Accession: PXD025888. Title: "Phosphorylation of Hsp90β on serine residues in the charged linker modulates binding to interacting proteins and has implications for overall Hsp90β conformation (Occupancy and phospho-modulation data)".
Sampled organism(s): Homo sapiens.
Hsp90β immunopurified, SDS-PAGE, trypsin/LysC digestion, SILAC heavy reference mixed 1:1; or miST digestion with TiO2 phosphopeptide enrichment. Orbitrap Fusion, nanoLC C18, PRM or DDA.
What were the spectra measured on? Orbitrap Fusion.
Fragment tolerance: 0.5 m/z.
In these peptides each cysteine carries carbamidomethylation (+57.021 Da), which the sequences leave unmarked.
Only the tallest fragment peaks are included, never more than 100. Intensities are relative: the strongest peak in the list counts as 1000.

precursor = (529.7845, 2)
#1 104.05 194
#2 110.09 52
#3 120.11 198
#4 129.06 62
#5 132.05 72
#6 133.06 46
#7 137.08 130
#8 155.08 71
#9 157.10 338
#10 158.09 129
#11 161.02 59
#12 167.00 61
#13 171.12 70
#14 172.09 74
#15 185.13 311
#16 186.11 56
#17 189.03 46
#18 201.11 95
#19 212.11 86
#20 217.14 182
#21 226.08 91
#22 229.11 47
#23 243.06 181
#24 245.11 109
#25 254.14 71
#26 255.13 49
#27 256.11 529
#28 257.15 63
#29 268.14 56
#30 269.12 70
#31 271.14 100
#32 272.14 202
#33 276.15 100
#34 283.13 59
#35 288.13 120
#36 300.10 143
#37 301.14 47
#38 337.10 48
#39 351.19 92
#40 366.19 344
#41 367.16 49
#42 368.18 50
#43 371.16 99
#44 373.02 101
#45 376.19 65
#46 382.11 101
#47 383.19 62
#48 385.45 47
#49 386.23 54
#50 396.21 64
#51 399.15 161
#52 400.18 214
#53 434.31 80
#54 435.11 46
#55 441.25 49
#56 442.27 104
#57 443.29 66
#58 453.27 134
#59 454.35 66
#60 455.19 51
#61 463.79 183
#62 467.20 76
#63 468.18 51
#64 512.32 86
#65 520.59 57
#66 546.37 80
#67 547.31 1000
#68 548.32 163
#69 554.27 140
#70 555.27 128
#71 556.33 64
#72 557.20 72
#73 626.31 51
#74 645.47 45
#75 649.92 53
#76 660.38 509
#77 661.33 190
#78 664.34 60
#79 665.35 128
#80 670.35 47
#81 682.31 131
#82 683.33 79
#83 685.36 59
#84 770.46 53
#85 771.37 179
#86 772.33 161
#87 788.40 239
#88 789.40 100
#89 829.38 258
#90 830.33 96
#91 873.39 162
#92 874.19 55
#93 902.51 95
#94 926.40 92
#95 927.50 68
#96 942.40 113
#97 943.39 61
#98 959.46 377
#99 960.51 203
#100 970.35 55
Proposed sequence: VGNQIFQSR(+10) 99%
Elemental formula: C39[13C]6H73N11[15N]4O14; Theoretical neutral mass: 1057.5544 Da; Explained intensity: 43%; Cleavages seen: 8 of 8; From protein: Extended synaptotagmin-2 (ESYT2, A0FGR8); Measured neutral mass: 1057.554 Da; Order taken from the database: none
Interpreted peaks: 120.11 -> F immonium, 129.06 -> a2, 157.10 -> b2, 185.13 -> y1, 243.06 -> a3, 271.14 -> b3, 272.14 -> y2, 371.16 -> a4, 382.11 -> b4-NH3 or y3-H2O, 399.15 -> b4, 400.18 -> y3, 512.32 -> b5, 547.31 -> y4, 548.32 -> y4 isotope, 660.38 -> y5, 661.33 -> y5 isotope, 771.37 -> y6-NH3, 788.40 -> y6, 789.40 -> y6 isotope, 902.51 -> y7, 942.40 -> y8-NH3, 943.39 -> y8-NH3 isotope, 959.46 -> y8, 960.51 -> y8 isotope